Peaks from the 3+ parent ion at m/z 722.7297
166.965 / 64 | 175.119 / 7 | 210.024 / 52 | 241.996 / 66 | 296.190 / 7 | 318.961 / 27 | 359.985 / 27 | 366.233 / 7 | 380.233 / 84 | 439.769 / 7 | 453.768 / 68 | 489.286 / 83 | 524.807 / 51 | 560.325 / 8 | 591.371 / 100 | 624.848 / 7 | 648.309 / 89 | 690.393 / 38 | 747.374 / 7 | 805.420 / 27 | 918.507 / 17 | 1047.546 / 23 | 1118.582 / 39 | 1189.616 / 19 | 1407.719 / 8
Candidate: RILAHPAFAAAELDTGFIPR, 75%; else RIIAHPAFAAAELDTGFIPR, 25%
The I/L forms fit the peaks equally well.
Observed mass: 2165.167 Da
Peak annotations under the best match:
y1	175.119
b5 2+	296.190
b7 2+	380.233
b8 2+	453.768
b9 2+	489.286
b10 2+	524.807
b11 2+	560.325
b5	591.371
b12 2+	624.848
y6	690.393
y7	805.420
y8	918.507
y9	1047.546
y10	1118.582
y11	1189.616
y13	1407.719

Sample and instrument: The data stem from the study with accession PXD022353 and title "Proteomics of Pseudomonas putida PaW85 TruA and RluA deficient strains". The sample material stems from Pseudomonas putida KT2440. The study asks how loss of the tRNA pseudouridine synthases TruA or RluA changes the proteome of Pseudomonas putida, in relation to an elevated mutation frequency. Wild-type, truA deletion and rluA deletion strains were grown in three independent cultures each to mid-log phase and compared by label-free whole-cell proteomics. Recorded for this sample: strain: PaW85 (KT2440 isogenic); material: whole cells; genotype: wild type; medium: M9 glucose + casamino acids; time: mid-log phase. For digestion, trypsin was used. Recorded on LTQ Orbitrap XL.